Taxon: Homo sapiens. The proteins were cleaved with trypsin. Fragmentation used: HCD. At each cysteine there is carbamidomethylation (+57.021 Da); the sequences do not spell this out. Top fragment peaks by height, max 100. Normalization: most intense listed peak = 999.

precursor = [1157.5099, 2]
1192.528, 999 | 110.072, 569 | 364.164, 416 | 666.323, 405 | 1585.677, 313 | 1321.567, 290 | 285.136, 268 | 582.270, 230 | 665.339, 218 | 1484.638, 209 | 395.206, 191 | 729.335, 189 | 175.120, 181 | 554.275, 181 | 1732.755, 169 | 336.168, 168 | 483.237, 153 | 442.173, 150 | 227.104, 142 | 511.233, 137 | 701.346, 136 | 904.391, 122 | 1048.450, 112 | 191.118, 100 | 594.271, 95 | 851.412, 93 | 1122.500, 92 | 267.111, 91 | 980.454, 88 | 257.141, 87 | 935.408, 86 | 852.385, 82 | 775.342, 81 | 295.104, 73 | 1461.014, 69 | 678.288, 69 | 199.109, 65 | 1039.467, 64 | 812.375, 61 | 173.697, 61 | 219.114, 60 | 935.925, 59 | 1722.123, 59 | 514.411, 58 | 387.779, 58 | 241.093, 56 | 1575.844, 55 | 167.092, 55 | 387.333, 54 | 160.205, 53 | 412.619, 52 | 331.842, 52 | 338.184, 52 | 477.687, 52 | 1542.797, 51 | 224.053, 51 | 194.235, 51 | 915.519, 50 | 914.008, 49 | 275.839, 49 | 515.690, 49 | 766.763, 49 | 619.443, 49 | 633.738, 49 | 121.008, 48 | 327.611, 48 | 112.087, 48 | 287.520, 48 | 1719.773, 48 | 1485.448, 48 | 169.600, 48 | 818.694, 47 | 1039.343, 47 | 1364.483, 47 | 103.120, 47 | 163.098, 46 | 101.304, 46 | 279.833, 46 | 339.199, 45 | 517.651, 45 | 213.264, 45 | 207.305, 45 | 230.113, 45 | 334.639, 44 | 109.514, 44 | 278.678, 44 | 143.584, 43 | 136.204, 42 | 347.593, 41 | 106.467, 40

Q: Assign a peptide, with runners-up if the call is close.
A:
#1 AFPEHFTYEPN(+0.98)EADAAQGYR (85%)
#2 AFPEHFTYEPNEADAAQ(+0.98)GYR (15%)
The doubt is over which residue is modified.

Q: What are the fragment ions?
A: 1192.528: y11, 110.072: Imm-H, 364.164: internal PEH, 1585.677: y14, 1321.567: y12, 285.136: internal HF, 582.270: b5, 665.339: y6, 1484.638: y13, 395.206: y3, 729.335: b6, 175.120: y1, 554.275: a5, 1732.755: y15, 227.104: internal PE, 511.233: internal FPEH, 701.346: a6, 1048.450: y18^2, 191.118: a2, 851.412: y8, 1122.500: b9, 267.111: internal EH, 980.454: y9, 257.141: internal HF-28, 935.408: y16^2, 775.342: internal PEHFTY, 199.109: internal PE-28, 1039.467: y18-18^2, 812.375: b7-18, 219.114: b2, 338.184: y2, 112.087: Imm-R-17

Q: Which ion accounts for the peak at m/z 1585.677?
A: At m/z 1585.677: y14, corresponding to the last 14 residues (TYEPNEADAAQGYR), charge 1+.

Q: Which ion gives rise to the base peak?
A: At m/z 1192.528: y11, corresponding to the last 11 residues (PNEADAAQGYR), charge 1+.

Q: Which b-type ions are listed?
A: b2, b5, b6 and b9.

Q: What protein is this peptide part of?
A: Glycogen [starch] synthase, muscle (GYS1, P13807), residues 616 to 635.